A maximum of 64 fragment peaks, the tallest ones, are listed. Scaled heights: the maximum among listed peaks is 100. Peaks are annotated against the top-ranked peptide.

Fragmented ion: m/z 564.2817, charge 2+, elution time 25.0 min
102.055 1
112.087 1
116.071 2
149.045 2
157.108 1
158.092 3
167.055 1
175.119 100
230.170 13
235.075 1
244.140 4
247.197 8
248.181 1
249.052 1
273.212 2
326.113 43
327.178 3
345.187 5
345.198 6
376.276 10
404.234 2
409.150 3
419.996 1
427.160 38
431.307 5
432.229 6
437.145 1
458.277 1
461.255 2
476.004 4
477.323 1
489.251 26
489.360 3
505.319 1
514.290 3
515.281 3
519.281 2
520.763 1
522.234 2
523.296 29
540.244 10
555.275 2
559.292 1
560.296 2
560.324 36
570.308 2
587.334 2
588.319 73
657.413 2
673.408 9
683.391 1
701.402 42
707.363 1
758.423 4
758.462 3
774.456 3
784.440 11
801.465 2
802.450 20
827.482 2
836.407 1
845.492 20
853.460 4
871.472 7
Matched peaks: 112.087 Imm-R-NH3, 157.108 y1-H2O, 158.092 y1-NH3, 175.119 y1, 230.170 tag ion, 326.113 y2, 345.198 b1, 404.234 a2, 409.150 y3-H2O, 427.160 y3, 432.229 b2, 461.255 a3, 489.251 b3, 522.234 y4-H2O, 540.244 y4, 555.275 precursor-H2O++, 560.324 a4, 570.308 b4-H2O, 588.319 b4, 673.408 a5, 683.391 b5-H2O, 701.402 b5, 774.456 a6, 784.440 b6-H2O, 802.450 b6
Top hit: (+229.16)-DSGVITC(+47.98)R
Probability: 90%
Modifications: a TMT 6/10/11-plex tag on the N-terminus and trioxidation on C7
Calculated mass: 1126.5491 Da
Explained intensity: 75%
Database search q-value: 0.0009
Species: Mus musculus
Residues whose order the peaks leave open: none

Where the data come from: The specimen is from Mus musculus. The sample: strain: C57BL/6J; material: quadriceps muscle; extract: TiO2 phosphopeptide enrichment (acetyl-lysine flow-through); sex: male; mixed groups: young, aged, aged + Corylin, pooled reference. The digesting enzyme was trypsin. These spectra were measured on Orbitrap Fusion Lumos.